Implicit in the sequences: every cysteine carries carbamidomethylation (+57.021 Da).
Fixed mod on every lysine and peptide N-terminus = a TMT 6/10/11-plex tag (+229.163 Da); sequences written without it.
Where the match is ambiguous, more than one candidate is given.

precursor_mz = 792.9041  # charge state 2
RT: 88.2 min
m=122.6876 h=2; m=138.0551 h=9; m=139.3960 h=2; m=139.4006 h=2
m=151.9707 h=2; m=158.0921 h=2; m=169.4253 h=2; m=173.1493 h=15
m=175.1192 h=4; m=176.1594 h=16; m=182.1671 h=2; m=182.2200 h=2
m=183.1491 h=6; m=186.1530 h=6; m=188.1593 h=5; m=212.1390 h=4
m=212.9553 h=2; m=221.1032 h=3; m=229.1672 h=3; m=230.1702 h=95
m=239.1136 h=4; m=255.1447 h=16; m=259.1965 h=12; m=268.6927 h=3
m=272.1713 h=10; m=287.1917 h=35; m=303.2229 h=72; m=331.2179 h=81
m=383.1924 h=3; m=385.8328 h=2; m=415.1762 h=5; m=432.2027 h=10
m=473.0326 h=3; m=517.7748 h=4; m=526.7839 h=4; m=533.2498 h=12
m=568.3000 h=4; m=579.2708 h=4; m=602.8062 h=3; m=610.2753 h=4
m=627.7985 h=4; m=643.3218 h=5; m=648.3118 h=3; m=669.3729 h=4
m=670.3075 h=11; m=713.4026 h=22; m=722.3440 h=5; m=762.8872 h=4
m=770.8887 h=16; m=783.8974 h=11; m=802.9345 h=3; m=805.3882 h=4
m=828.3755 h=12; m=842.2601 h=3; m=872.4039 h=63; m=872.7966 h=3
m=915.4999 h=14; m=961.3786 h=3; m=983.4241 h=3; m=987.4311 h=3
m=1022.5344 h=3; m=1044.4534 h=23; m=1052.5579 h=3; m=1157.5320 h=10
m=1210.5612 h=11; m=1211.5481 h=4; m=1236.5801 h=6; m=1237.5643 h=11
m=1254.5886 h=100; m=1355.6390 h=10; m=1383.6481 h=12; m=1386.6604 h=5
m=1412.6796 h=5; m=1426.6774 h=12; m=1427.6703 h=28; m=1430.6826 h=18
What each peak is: [(175.1192, "y1 +R"), (272.1713, "y2 +P"), (432.2027, "y3 +C"), (533.2498, "y4 +T"), (670.3075, "y5 +H"), (872.4039, "y7 +TT"), (987.4311, "y8 +D"), (1044.4534, "y9 +G"), (1157.5320, "y10 +L"), (579.2708, "y10^2"), (1254.5886, "y11 +P"), (627.7985, "y11^2"), (331.2179, "b1 +T"), (713.4026, "b5"), (915.4999, "b7 +TT"), (1052.5579, "b8 +H"), (526.7839, "b8^2"), (158.0921, "y1-NH3"), (255.1447, "y2-NH3"), (415.1762, "y3-NH3"), (1236.5801, "y11-H2O"), (1237.5643, "y11-NH3"), (517.7748, "b8-H2O^2"), (568.3000, "b9-H2O^2"), (648.3118, "b10-H2O^2"), (303.2229, "a1"), (783.8974, "parent-H2O^2"), (221.1032, "internal TH-H2O"), (239.1136, "internal TH"), (383.1924, "internal PLGD"), (230.1702, "cleaved tag")]
Leading candidate: TPLGDTTHTCPR (prob. 99%)
Modifications: only the fixed ones
Mass error: +0.5 ppm
Matched intensity: 67%
Backbone bonds with an ion: 10 of 11
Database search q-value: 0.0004
Organism: Homo sapiens
Measured neutral mass: 1583.794 Da

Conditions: The analysed material came from Homo sapiens. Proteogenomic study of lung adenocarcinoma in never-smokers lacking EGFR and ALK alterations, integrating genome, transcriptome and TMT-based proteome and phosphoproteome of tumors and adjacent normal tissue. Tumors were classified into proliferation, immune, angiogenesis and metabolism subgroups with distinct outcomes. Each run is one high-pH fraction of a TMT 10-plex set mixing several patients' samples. Sample details: material: lung tissue; clinical group: never-smoker lung adenocarcinoma without EGFR or ALK alteration; extract: tryptic peptides, high-pH reversed-phase fraction, global proteome; fraction: 11. Peptides were produced with trypsin as the protease. Fragmentation: HCD; instrument: Q Exactive.